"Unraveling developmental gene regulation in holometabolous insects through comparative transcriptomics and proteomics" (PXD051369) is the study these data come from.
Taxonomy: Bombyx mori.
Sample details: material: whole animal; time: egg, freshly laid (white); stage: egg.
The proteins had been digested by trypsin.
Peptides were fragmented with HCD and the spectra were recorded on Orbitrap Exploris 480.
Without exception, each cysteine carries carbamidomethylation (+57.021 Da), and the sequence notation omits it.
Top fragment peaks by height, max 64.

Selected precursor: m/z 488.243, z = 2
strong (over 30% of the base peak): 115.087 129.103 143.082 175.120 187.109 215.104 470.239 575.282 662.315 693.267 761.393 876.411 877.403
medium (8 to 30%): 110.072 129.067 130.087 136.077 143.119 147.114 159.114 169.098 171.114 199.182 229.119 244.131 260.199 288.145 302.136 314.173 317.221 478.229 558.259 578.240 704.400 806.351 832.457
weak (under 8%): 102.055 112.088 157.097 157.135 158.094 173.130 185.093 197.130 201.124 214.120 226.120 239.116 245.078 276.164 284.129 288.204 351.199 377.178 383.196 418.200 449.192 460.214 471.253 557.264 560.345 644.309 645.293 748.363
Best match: VDVSPTSDR (prob. 0.99)
Theoretical neutral mass: 974.4669 Da
Intensity explained: 46%
Bond coverage: 7 of 8
Source protein: Aconitate hydratase, mitochondrial (A0A8R1WL36)
Residues: 562-570
Taxon: Bombyx mori
Precursor neutral mass: 974.471 Da
Ions assigned:
m/z 175.120: y1
m/z 377.178: y3
m/z 478.229: y4
m/z 575.282: y5
m/z 288.145: y5²⁺
m/z 662.315: y6
m/z 876.411: y8
m/z 215.104: b2
m/z 314.173: b3
m/z 158.094: y1-NH3
m/z 460.214: y4-H2O
m/z 558.259: y5-NH3
m/z 644.309: y6-H2O
m/z 645.293: y6-NH3
m/z 383.196: b4-H2O
m/z 187.109: a2
m/z 157.097: int(SP-CO)
m/z 185.093: int(SP)
m/z 284.129: int(DVS-H2O)
m/z 302.136: int(DVS)
m/z 112.088: imm(R-NH3)